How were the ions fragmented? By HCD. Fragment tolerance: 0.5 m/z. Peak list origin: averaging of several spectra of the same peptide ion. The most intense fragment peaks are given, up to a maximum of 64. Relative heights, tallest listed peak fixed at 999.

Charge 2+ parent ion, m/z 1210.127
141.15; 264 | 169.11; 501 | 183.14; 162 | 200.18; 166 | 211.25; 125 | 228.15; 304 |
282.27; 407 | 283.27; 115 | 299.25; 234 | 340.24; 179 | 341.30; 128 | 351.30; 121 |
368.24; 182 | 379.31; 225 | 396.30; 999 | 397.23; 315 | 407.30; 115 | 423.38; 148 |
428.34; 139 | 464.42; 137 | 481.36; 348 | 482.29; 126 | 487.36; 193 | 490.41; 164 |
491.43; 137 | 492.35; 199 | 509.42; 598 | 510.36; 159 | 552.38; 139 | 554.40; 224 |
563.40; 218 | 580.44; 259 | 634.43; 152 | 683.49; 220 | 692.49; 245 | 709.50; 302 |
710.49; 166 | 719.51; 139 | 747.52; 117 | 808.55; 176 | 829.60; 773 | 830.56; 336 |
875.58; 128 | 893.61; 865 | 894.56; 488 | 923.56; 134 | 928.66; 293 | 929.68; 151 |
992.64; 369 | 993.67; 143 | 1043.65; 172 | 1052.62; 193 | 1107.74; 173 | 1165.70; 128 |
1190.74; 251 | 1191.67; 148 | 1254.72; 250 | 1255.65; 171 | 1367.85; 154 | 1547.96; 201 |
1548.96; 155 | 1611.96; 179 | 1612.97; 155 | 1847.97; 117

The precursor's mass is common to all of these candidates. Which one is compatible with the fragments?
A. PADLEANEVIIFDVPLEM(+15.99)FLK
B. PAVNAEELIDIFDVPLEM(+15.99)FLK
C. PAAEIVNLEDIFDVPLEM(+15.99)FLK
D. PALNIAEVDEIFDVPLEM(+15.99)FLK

Candidate D, PALNIAEVDEIFDVPLEM(+15.99)FLK. Count of matched b and y ions: 12 for A, 11 for B, 14 for C and 19 for D.

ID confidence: firm, 99%
Assigned peaks:
m/z 407.30: y3
m/z 554.40: y4
m/z 683.49: y5
m/z 893.61: y7
m/z 992.64: y8
m/z 1107.74: y9
m/z 1254.72: y10
m/z 1367.85: y11
m/z 1611.96: y13
m/z 169.11: b2
m/z 282.27: b3
m/z 396.30: b4
m/z 509.42: b5
m/z 580.44: b6
m/z 709.50: b7
m/z 808.55: b8
m/z 923.56: b9
m/z 1052.62: b10
m/z 1165.70: b11
m/z 875.58: y7-H2O
m/z 379.31: b4-NH3
m/z 492.35: b5-NH3
m/z 563.40: b6-NH3
m/z 692.49: b7-NH3
m/z 1847.97: b17-H2O
m/z 141.15: a2
m/z 368.24: a4
m/z 481.36: a5
m/z 552.38: a6
m/z 397.23: b4 M+1
m/z 510.36: b5 M+1
m/z 710.49: b7 M+1
m/z 894.56: y7 M+1
m/z 993.67: y8 M+1
m/z 1255.65: y10 M+1
m/z 1612.97: y13 M+1